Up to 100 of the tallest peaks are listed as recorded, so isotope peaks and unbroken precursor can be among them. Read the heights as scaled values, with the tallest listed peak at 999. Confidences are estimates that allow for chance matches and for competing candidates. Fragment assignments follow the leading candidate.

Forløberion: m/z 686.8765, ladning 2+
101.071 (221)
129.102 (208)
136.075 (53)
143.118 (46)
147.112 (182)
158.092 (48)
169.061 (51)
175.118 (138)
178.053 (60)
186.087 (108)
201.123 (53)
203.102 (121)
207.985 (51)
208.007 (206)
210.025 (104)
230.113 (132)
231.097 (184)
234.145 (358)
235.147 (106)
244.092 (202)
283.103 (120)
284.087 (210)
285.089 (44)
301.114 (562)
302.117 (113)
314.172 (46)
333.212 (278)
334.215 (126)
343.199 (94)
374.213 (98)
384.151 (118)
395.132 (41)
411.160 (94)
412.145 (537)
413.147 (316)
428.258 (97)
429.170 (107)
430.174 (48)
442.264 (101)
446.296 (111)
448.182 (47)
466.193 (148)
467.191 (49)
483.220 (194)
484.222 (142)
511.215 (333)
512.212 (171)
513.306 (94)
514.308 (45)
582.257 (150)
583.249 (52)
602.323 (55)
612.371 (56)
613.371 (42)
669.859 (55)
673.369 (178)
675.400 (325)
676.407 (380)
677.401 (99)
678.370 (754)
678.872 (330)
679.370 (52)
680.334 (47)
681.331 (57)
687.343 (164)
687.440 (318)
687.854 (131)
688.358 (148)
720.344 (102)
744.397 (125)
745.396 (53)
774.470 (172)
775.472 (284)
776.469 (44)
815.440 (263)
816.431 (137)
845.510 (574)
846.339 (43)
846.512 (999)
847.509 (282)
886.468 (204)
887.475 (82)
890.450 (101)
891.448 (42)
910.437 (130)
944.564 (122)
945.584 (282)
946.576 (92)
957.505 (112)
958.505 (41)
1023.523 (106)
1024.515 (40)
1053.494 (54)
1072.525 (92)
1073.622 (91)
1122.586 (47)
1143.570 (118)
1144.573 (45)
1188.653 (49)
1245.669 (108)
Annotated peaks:
m/z 147.112: y1 +K
m/z 234.145: y2 +S
m/z 333.212: y3 +V
m/z 446.296: y4 +I
m/z 675.400: y6 +TQ
m/z 774.470: y7 +V
m/z 845.510: y8 +A
m/z 186.087: b2 +QG
m/z 301.114: b3 +D
m/z 429.170: b4 +Q
m/z 129.102: y1-H2O
m/z 169.061: b2-NH3
m/z 283.103: b3-H2O
m/z 284.087: b3-NH3
m/z 411.160: b4-H2O
m/z 412.145: b4-NH3
m/z 511.215: b5-NH3
m/z 680.334: b7-H2O
m/z 1122.586: b11-NH3
m/z 101.071: a1
m/z 158.092: a2
m/z 201.123: internal VT
m/z 230.113: internal TQ
m/z 244.092: internal DQ
m/z 343.199: internal TQI
m/z 442.264: internal VTQI
m/z 235.147: y2 M+1
m/z 285.089: b3-NH3 M+1
m/z 302.117: b3 M+1
m/z 334.215: y3 M+1
m/z 413.147: b4-NH3 M+1
m/z 430.174: b4 M+1
Putative peptide: QGDQVAVTQIVSK
Chance of being right: 99%
Molecular formula: C58H101N17O21 | Monoisotopic mass: 1371.7358 Da | Error: +1.9 ppm

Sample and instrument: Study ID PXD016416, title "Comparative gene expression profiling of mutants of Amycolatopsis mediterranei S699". The sample originates from Amycolatopsis mediterranei S699. The sample: material: cells. Proteolysis was carried out with trypsin. Mass spectrometer: Q Exactive.